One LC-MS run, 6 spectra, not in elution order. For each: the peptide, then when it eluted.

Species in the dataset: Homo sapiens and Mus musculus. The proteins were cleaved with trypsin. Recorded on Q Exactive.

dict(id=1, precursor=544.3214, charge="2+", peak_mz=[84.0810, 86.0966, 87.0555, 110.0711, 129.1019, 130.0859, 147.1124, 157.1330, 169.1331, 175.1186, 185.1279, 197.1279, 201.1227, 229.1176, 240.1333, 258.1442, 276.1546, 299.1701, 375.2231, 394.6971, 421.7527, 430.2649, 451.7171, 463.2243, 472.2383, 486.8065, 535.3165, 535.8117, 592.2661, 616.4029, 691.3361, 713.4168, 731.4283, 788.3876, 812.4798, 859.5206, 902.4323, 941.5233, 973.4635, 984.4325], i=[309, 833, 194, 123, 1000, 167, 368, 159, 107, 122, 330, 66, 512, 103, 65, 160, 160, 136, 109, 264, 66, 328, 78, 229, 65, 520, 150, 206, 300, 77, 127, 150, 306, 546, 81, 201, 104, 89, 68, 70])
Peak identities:
147.1124 → y1+ +K
276.1546 → y2+ +E
375.2231 → y3+ +V
616.4029 → y5+ +KI
731.4283 → y6+ +D
859.5206 → y7+ +K
430.2649 → y7++
486.8065 → y8++ +L
229.1176 → b2+ +DL
472.2383 → b4+ +KD
713.4168 → b6+ +KI
812.4798 → b7+ +V
941.5233 → b8+ +E
129.1019 → y1-H2O+
130.0859 → y1-NH3+
258.1442 → y2-H2O+
421.7527 → y7-NH3++
201.1227 → a2+
535.3165 → parent-H2O++
535.8117 → parent-NH3++
84.0810 → K-NH3 immonium
86.0966 → L/I immonium
Matches:
1. DLKDKIVEK (99%)
Probably co-isolated: IANPVEGSSGR (2+), giving y1+ 175.1186, b2+ 185.1279, b3+ 299.1701, y5+ 463.2243, y6+ 592.2661, y7+ 691.3361, y8+ 788.3876, y9+ 902.4323, y10+ 973.4635
Retention time: 48.5 min

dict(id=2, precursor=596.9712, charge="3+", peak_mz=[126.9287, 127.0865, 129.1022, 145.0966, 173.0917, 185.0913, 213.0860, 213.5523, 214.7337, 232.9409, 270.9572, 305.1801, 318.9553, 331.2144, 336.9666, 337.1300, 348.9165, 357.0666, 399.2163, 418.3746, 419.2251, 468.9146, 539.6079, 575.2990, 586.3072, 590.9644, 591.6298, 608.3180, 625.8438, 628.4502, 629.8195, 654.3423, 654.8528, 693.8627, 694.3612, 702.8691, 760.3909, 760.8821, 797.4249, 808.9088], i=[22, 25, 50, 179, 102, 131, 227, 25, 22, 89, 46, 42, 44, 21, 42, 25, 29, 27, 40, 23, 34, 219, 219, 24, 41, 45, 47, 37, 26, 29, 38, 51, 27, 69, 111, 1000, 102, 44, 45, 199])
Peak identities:
305.1801 → y3+ +ASK
419.2251 → y4+ +N
797.4249 → y7+ +HQL
399.2163 → y7++
654.3423 → y12++
702.8691 → y13++ +P
808.9088 → y15++ +PD
539.6079 → y15+++
173.0917 → b2+ +AT
129.1022 → y1-H2O+
693.8627 → y13-H2O++
694.3612 → y13-NH3++
145.0966 → a2+
590.9644 → parent-H2O+++
185.0913 → PD-CO internal
213.0860 → PD internal
608.3180 → PGTHSK internal
Matches:
1. ATPDPGTHSKHQLNASK (99%)
Retention time: 28.4 min

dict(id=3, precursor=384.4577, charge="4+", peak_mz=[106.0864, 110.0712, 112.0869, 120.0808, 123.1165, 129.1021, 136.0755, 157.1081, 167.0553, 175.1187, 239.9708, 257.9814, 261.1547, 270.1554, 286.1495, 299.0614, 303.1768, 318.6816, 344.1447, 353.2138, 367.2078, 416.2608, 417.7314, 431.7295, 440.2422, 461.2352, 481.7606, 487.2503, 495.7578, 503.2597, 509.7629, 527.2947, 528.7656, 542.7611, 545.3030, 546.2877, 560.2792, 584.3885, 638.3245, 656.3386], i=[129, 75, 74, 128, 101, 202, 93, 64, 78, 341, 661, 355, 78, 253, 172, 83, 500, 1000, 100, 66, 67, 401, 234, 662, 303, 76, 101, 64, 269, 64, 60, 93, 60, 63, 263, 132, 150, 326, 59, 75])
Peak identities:
175.1187 → y1+ +R
303.1768 → y2+ +Q
416.2608 → y3+ +L
545.3030 → y4+ +E
270.1554 → b4++
318.6816 → b5++ +P
367.2078 → b6++ +P
431.7295 → b7++ +E
495.7578 → b8++ +Q
560.2792 → b9++ +E
157.1081 → y1-H2O+
286.1495 → y2-NH3+
527.2947 → y4-H2O+
656.3386 → y5-NH3+
487.2503 → b8-NH3++
112.0869 → R-NH3 immonium
Matches:
1. RPREPPEQELQR (99%)
Retention time: 43.1 min

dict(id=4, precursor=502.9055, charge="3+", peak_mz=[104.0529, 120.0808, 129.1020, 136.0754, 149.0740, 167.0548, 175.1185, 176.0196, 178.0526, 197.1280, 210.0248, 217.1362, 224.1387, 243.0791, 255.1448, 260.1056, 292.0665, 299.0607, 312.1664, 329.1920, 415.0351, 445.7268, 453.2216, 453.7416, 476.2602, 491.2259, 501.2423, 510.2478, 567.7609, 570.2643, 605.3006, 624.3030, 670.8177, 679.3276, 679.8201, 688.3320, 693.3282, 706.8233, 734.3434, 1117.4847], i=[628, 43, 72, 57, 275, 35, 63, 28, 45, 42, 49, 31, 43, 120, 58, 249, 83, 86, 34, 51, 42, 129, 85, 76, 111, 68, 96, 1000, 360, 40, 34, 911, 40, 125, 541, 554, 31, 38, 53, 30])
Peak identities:
175.1185 → y1+ +R
329.1920 → y3+ +GP
476.2602 → y4+ +F
605.3006 → y5+ +E
734.3434 → y6+ +E
445.7268 → y7++ +R
510.2478 → y8++ +E
567.7609 → y9++ +D
624.3030 → y10++ +I
688.3320 → y11++ +Q
260.1056 → b2+ +MQ
255.1448 → y2-NH3+
312.1664 → y3-NH3+
501.2423 → y8-H2O++
1117.4847 → y9-NH3+
679.3276 → y11-H2O++
679.8201 → y11-NH3++
243.0791 → b2-NH3+
104.0529 → M immonium
120.0808 → F immonium
Matches:
1. MQIDEREEFGPR (99%)
Retention time: 79.9 min

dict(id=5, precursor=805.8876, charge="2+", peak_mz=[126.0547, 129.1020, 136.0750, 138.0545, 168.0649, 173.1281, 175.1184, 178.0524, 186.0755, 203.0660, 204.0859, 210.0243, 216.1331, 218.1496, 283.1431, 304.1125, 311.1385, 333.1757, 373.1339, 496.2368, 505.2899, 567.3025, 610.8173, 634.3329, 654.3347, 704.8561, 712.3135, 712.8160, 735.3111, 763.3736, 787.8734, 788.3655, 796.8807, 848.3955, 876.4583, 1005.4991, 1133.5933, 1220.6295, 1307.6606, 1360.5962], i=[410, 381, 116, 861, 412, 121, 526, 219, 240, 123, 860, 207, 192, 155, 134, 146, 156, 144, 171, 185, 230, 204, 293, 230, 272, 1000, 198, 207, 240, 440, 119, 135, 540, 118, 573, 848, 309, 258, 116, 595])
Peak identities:
175.1184 → y1+ +R
505.2899 → y4+ +AMK
634.3329 → y5+ +E
763.3736 → y6+ +E
876.4583 → y7+ +I
1005.4991 → y8+ +E
1133.5933 → y9+ +K
567.3025 → y9++
1220.6295 → y10+ +S
610.8173 → y10++
1307.6606 → y11+ +S
654.3347 → y11++
704.8561 → y12++ +T
203.0660 → b2+ +SD
304.1125 → b3+ +T
735.3111 → b7+
848.3955 → b8+ +I
373.1339 → b4-H2O+
796.8807 → parent-H2O++
216.1331 → SK internal
Matches:
1. SDTSSKEIEEAMKR (99%)
Retention time: 63.7 min

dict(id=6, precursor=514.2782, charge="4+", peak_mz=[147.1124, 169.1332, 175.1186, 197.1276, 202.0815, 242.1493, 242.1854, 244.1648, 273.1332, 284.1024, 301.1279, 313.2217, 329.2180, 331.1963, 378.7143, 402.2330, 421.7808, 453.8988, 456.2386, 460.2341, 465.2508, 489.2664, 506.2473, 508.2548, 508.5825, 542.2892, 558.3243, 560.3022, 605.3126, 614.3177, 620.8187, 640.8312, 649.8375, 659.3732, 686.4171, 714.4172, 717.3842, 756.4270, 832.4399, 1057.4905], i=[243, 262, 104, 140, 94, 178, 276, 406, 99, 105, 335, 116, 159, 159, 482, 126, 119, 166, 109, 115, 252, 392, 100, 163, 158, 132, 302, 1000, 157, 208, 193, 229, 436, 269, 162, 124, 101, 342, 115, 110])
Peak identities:
147.1124 → y1+ +K
244.1648 → y2+ +P
331.1963 → y3+ +S
402.2330 → y4+ +A
489.2664 → y5+ +S
560.3022 → y6+ +A
659.3732 → y7+ +V
756.4270 → y8+ +P
378.7143 → y8++
242.1854 → b2+ +LK
329.2180 → b3+ +S
614.3177 → b12++
649.8375 → b13++ +A
542.2892 → y6-H2O+
605.3126 → b12-H2O++
640.8312 → b13-H2O++
169.1332 → PV-CO internal
197.1276 → PV internal
Matches:
1. LKSPSQKQDGGTAPVASASPK (99%)
Retention time: 41.1 min